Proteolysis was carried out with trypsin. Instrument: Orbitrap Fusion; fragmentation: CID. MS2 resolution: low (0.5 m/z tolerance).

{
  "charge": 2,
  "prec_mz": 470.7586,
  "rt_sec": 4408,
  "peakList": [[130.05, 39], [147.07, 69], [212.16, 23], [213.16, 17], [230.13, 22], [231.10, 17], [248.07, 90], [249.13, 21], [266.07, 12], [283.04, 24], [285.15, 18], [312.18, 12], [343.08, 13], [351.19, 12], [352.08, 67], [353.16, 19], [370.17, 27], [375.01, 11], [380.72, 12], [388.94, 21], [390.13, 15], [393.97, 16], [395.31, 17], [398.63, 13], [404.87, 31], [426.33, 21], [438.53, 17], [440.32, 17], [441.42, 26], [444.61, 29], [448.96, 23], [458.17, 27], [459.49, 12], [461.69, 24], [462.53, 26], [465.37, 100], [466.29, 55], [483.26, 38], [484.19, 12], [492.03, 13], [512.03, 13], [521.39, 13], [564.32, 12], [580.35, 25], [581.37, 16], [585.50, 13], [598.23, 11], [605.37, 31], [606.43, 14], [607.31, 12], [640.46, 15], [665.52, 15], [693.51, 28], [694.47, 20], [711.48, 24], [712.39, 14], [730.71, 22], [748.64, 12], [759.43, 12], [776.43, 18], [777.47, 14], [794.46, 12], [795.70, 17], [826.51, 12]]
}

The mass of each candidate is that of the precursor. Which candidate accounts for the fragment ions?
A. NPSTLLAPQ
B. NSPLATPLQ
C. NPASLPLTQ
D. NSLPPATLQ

Selected: C, NPASLPLTQ.

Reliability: 99%
Fragment assignments: y1 (147.07) | y2 (248.07) | y4 (458.17) | y8 (826.51) | b2 (212.16) | b3 (283.04) | b4 (370.17) | b5 (483.26) | b6 (580.35) | b8 (794.46) | y1-NH3 (130.05) | y2-H2O (230.13) | b3-NH3 (266.07) | b4-H2O (352.08) | b8-H2O (776.43) | parent-H2O^2+ (461.69) | b5 iso1 (484.19)